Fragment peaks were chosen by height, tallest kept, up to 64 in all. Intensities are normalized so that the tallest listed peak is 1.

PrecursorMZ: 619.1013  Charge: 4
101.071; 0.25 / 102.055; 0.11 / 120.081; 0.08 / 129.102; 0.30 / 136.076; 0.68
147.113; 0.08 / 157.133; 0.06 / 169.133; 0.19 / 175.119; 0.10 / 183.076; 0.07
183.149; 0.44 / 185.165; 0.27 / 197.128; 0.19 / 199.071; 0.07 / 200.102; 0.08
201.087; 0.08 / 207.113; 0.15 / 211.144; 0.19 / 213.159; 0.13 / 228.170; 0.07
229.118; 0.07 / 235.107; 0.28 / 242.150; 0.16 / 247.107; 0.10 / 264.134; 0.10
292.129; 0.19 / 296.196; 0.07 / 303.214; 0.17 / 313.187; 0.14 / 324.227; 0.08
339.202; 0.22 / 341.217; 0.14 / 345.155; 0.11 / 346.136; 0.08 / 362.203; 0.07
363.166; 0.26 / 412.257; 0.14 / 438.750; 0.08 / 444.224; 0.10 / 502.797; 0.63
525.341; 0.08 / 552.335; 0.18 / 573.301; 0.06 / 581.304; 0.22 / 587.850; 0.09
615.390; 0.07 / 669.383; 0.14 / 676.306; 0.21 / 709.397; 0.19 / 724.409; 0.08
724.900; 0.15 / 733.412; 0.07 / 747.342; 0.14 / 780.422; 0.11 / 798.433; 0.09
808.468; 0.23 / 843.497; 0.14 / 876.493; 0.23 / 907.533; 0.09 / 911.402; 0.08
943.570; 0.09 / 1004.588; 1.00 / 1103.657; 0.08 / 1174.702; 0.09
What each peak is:
mz,ion
147.113,y1 +K
303.214,y2 +R
581.304,y4 +YD
709.397,y5 +K
808.468,y6 +V
907.533,y7 +V
1004.588,y8 +P
502.797,y8^2
1103.657,y9 +V
552.335,y9^2
1174.702,y10 +A
587.850,y10^2
733.412,y12^2 +QY
213.159,b2 +VL
341.217,b3 +Q
412.257,b4 +A
525.341,b5 +L
798.433,b8 +GSE
129.102,y1-H2O
724.409,y12-H2O^2
724.900,y12-NH3^2
780.422,b8-H2O
185.165,a2
169.133,int VP-CO
183.149,int PI-CO
197.128,int VP
200.102,int QA
207.113,int YA-CO
211.144,int PI
228.170,int VK
235.107,int YA
242.150,int LQ
264.134,int QY-CO
292.129,int QY
296.196,int VPV
313.187,int LQA
339.202,int PIQ
363.166,int QYA
573.301,int PIQYA
101.071,imm. Q
102.055,imm. E
136.076,imm. Y
Proposed peptide: VLQALGSEPIQYAVPVVKYDRK [0.99]
Mods: none | Formula: C114H185N29O32 | Bonds covered: 15 of 21 | Protein match: Unconventional myosin-Ic (MYO1C, O00159) | Residues: 910-931 | Observed mass: 2472.376 Da | Order not fixed by the main ion series: V1-L2, G6-E8, P9-I10, Q11-Y12, Y19-D20
Probably co-isolated: KYPLLLDVYAGPC(+57.02)SQK [z=3] - y3 362.203, b5 615.390, y6 676.306, y7 747.342, b7 843.497

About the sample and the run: The sample was obtained from Homo sapiens. Conditions of this sample: material: primary fibroblasts; treatment: interleukin 1-beta; extract: cytoplasmic fraction; method: Q Exactive, data-dependent, label-free. The digest was prepared with trypsin. The data were collected using HCD fragmentation.